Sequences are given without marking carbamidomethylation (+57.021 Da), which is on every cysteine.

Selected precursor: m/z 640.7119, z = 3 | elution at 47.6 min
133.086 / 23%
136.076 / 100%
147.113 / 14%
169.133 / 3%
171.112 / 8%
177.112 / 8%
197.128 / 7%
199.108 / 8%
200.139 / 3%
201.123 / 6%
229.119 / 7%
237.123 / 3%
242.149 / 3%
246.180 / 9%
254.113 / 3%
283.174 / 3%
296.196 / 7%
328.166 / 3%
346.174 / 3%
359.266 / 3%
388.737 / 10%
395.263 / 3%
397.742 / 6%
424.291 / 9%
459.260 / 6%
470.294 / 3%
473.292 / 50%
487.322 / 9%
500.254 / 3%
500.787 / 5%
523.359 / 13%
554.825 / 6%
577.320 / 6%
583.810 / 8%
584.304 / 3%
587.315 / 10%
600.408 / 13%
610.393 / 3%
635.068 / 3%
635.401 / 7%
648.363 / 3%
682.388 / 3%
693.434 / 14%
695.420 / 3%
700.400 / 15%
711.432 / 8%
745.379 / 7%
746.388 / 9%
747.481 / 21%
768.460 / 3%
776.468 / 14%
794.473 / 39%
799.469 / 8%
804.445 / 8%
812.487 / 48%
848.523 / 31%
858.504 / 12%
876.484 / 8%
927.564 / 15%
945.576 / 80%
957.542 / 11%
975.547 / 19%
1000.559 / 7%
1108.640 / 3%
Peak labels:
m/z 136.08: Imm-Y
m/z 147.11: y1
m/z 169.13: int(PV-CO)
m/z 171.11: int(PT-CO)
m/z 197.13: int(PV)
m/z 199.11: int(PT)
m/z 242.15: int(LQ)
m/z 246.18: y2
m/z 296.20: int(PVV)
m/z 328.17: int(PTF-H2O)
m/z 346.17: int(PTF)
m/z 359.27: y3
m/z 395.26: int(PVVV)
m/z 397.74: b8-H2O²⁺
m/z 424.29: b4
m/z 459.26: int(PTFL)
m/z 470.29: y4-NH3
m/z 473.29: y8²⁺
m/z 487.32: y4
m/z 523.36: b5
m/z 554.83: y9²⁺
m/z 587.32: int(PTFLQ)
m/z 600.41: y5
m/z 610.39: b6
m/z 693.43: b7-H2O
m/z 700.40: int(PTFLQL)
m/z 711.43: b7
m/z 747.48: y6
m/z 794.47: b8-H2O
m/z 812.49: b8
m/z 848.52: y7
m/z 927.56: y8-H2O
m/z 945.58: y8
m/z 957.54: b9-H2O
m/z 975.55: b9
m/z 1108.64: y9
Assignment: KPVVVSTTYPTFLQLVK (firm, 99%)
Formula: C92H150N20O24; Theoretical neutral mass: 1919.1132 Da; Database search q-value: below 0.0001; Taxon: Nezara viridula; Neutral mass: 1919.114 Da; Order not shown by the fragments: K1-V4

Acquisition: In terms of species, the sample is from Nezara viridula. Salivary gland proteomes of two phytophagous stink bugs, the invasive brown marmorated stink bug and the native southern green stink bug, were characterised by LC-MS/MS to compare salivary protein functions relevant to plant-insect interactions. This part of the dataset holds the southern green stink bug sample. Experimental condition: material: salivary glands; sex and stage: mature female; extract: soluble protein extract, trypsin digest. Proteolysis: trypsin. The measurements were made on Q Exactive Plus.